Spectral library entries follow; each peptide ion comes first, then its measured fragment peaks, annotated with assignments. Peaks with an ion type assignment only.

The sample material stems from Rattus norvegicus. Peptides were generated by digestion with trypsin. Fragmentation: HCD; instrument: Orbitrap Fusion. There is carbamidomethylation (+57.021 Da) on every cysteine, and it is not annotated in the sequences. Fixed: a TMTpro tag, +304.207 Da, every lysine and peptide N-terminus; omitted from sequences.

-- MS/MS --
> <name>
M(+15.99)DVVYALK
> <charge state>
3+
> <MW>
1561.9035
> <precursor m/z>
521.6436
1. (136.076,100) = imm. Y
2. (235.108,8) = int(YA)
3. (451.321,61) = y1
4. (452.250,9) = b1
5. (503.281,14) = b2-CH4SO
6. (564.405,15) = y2
7. (567.278,85) = b2
8. (602.347,13) = b3-CH4SO
9. (635.443,17) = y3
10. (666.346,54) = b3
11. (765.413,31) = b4
12. (999.517,10) = b6
Conf.: firm